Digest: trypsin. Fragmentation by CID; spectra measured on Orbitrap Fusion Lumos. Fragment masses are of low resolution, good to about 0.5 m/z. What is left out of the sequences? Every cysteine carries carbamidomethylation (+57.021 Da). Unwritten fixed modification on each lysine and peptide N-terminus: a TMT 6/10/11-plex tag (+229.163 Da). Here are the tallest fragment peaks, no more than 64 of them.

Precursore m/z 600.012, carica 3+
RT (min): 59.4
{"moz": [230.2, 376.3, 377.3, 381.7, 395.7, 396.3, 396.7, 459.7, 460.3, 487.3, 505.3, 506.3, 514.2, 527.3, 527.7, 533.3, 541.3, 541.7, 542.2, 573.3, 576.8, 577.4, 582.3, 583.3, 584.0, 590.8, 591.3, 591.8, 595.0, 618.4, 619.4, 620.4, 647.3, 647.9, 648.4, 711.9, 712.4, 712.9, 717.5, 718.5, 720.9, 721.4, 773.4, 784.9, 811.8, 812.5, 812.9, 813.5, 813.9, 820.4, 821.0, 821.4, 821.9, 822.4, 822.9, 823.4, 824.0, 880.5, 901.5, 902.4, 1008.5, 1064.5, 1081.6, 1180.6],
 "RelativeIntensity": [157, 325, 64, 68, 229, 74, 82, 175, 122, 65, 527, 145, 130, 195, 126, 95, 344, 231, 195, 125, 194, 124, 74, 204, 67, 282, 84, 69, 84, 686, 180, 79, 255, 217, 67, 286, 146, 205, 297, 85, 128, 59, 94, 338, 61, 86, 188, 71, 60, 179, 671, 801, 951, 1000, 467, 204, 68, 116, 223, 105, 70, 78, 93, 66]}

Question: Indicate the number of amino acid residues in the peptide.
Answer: The peptide is 11 residues long.

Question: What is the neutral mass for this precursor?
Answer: Neutral mass: 1797.014 Da; formula: (m/z − 1.00728) × 3.

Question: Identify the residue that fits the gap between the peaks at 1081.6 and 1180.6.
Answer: Measured gap 99.0 versus residue mass 99.1: a match to valine (V).

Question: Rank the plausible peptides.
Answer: AFRGEQYVLEK, 99%

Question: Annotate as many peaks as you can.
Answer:
376.3 → y1
377.3 → y1 isotope
395.7 → b5^2+
459.7 → b6^2+
487.3 → y2-18
505.3 → y2
506.3 → y2 isotope
541.3 → b7^2+
590.8 → b8^2+
618.4 → y3
619.4 → y3 isotope
647.3 → b9^2+
711.9 → b10^2+
717.5 → y4
718.5 → y4 isotope
880.5 → y5
1008.5 → y6
1064.5 → b7-17
1081.6 → b7
1180.6 → b8

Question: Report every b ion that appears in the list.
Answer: b5, b6, b7, b8, b9 and b10.